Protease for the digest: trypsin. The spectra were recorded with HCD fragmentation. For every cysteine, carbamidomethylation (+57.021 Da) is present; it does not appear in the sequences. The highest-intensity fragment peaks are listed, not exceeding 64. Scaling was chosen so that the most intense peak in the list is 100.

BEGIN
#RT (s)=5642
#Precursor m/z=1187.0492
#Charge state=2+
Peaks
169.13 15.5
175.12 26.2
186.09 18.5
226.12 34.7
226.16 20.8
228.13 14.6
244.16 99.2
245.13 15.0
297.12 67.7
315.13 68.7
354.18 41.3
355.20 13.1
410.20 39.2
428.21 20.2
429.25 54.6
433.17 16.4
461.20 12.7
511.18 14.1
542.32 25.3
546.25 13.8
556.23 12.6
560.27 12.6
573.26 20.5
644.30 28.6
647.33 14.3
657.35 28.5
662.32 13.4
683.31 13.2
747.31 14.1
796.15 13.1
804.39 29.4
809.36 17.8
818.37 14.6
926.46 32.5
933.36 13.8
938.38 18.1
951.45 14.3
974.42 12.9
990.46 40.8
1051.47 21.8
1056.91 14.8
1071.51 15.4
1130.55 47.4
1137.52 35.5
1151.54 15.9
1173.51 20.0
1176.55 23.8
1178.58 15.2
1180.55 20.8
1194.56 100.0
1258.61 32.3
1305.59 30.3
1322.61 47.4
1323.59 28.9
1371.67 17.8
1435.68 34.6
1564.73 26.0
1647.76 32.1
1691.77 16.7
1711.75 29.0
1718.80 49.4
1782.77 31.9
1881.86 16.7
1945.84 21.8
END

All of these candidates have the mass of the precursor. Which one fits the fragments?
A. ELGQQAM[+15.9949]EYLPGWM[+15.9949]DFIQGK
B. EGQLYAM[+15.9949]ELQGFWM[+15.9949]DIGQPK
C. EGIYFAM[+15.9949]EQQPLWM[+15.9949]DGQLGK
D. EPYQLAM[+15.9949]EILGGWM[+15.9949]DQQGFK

B - EGQLYAM[+15.9949]ELQGFWM[+15.9949]DIGQPK.

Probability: 99%
Annotated peaks: y10 = 1194.56; y2 = 244.16; b3 = 315.13; b3-H2O = 297.12; y4 = 429.25; y15-CH4SO = 1718.80; y11 = 1322.61; y10-CH4SO = 1130.55; y8 = 990.46; b4-H2O = 410.20; y9 = 1137.52; internal QP = 226.12; y12 = 1435.68; y8-CH4SO = 926.46; y11-CH4SO = 1258.61; y15 = 1782.77; y11-NH3 = 1305.59; y7 = 804.39; y14 = 1711.75; b6-H2O = 644.30; y6 = 657.35; y13 = 1564.73; y5 = 542.32; y10-H2O = 1176.55; y16 = 1945.84; b9 = 1051.47; y2-H2O = 226.16; b5-H2O = 573.26; b4 = 428.21; internal GQ = 186.09; b8 = 938.38; b7 = 809.36; y16-CH4SO = 1881.86; internal M[+15.9949]DIG = 433.17; internal YAM[+15.9949]E = 511.18; b6 = 662.32; y3-NH3 = 355.20; internal AM[+15.9949]EL = 461.20